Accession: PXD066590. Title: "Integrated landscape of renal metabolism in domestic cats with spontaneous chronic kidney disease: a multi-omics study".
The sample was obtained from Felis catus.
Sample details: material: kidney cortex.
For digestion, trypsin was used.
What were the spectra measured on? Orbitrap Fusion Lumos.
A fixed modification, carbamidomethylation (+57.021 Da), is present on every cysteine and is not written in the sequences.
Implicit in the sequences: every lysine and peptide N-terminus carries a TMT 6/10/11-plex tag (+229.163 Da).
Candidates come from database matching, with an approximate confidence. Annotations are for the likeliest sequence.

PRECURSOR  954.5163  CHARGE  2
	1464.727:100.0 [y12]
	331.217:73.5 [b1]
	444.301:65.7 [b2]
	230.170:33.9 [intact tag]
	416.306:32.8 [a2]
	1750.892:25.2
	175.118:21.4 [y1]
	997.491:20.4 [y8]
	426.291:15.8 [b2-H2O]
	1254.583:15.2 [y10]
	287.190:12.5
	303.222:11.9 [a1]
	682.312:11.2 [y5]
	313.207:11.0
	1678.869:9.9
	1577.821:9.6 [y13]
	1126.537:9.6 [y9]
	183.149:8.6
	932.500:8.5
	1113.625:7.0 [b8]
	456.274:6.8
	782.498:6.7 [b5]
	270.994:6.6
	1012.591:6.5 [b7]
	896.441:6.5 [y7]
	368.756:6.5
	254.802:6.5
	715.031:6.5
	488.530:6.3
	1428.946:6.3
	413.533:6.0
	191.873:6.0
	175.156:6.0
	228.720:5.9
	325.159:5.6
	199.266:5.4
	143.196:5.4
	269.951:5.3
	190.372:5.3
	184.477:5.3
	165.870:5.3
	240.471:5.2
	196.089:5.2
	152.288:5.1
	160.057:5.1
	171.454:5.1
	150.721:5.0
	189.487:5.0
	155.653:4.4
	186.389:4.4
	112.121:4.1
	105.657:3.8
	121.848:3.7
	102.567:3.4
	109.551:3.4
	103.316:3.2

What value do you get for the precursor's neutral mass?
Subtract 1.00728 from the m/z and multiply the result by 2: 1907.018 Da.

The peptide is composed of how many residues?
Residue count: 14.

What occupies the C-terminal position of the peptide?
Arginine [R].

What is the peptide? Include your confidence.
TIPLQETTLYTQDR
Certainty: 0.99
Lower-ranked matches: none in contention

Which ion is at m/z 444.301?
Assignment for m/z 444.301: b2, i.e. the first 2 residues (TI), charge 1+.

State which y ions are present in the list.
y1, y5, y7, y8, y9, y10, y12 and y13.

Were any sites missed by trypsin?
No, none.

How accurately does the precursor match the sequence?
Expected m/z 954.5174; deviation -1.2 ppm.